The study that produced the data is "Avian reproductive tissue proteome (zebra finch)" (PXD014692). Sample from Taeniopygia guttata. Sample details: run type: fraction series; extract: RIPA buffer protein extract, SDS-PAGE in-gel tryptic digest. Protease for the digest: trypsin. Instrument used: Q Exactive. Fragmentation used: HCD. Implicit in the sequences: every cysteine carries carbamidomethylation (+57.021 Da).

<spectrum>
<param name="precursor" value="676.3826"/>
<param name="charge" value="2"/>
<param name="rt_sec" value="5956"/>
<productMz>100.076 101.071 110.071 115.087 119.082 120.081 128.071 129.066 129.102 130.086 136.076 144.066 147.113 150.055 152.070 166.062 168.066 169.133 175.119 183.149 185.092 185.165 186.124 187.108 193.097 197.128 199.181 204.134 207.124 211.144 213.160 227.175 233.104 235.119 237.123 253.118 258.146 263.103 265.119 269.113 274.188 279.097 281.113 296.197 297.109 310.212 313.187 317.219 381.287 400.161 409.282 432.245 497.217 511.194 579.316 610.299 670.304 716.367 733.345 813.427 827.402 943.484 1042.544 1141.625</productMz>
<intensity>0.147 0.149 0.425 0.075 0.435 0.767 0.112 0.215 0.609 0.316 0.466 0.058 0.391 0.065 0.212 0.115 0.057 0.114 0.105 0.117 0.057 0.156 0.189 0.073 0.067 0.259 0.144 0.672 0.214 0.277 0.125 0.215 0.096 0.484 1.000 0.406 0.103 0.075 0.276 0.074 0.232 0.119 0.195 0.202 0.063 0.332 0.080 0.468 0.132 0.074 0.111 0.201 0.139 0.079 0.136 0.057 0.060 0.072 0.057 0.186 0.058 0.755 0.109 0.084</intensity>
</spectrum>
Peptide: LPVVPLQESDVR
Est. probability: 0.99
Other candidates: none
Calculated mass: 1350.7507 Da
Error: -0.1 ppm
Matched intensity: 18%
From protein: Phenylethanolamine N-methyltransferase (PNMT, H0YVI1)
Protein positions: 242-253
Protein's organism: Taeniopygia guttata
Residues the ladder does not order: L1-P2, P5-L6, Q7-D10
Assigned peaks:
101.071,Imm-Q
175.119,y1+
183.149,a2+
211.144,b2+
274.188,y2+
310.212,b3+
381.287,a4+
409.282,b4+
733.345,y6+
943.484,y8+
1042.544,y9+
1141.625,y10+